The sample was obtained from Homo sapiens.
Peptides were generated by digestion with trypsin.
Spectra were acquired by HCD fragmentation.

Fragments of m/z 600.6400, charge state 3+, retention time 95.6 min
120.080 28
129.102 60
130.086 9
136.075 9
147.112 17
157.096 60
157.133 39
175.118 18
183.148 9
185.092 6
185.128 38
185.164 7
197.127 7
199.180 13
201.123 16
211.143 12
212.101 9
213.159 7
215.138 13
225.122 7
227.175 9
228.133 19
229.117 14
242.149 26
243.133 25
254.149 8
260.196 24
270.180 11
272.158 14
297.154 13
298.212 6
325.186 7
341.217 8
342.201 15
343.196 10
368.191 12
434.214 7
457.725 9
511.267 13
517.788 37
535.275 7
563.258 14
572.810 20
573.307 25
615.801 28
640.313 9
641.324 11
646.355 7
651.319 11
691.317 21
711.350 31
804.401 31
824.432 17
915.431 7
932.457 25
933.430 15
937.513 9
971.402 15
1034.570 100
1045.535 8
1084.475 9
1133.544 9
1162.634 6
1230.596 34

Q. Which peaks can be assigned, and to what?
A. 147.112 = y1 | 260.196 = y2 | 641.324 = y5 | 933.430 = y7 | 1133.544 = y9 | 1230.596 = y10 | 615.801 = y10++ | 651.319 = y11++ | 157.096 = b1 | 228.133 = b2 | 130.086 = y1-NH3 | 297.154 = b3-H2O | 368.191 = b4-H2O | 129.102 = a1 | 254.149 = int SAL-H2O | 272.158 = int SAL | 343.196 = int ASAL | 136.075 = imm Y

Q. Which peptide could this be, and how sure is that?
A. (carb)-LASALAPSIYEHEDIK
Posterior probability: 99%
Not ruled out: none